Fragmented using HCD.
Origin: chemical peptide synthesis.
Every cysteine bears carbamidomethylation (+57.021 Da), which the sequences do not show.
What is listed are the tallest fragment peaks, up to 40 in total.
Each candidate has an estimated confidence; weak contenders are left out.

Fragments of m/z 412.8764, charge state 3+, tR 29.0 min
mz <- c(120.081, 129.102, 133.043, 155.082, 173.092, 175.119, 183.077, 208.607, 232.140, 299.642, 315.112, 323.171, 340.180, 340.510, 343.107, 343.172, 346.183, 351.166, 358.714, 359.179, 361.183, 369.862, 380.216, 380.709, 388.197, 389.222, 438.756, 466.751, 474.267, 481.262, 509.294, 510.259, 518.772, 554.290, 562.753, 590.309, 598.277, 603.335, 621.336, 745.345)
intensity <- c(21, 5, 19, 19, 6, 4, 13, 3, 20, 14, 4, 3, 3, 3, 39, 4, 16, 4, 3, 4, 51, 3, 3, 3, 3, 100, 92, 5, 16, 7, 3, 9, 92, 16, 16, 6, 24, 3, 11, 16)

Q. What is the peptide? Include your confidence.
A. EACVRFLEGR
Confidence in the match: secure, 99%

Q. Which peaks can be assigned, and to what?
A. 120.081 F immonium; 133.043 C(cam) immonium; 173.092 a2; 175.119 y1; 183.077 b2-H2O; 232.140 y2; 299.642 b5-H2O++; 343.107 b3-H2O; 343.172 y3-H2O; 346.183 y8+++; 361.183 y3; 369.862 y9+++; 380.216 y6-H2O++; 380.709 y6-NH3++; 389.222 y6++; 438.756 y7++; 474.267 y4; 510.259 y8-NH3++; 518.772 y8++; 554.290 y9++; 598.277 b5-H2O; 621.336 y5; 745.345 b6-H2O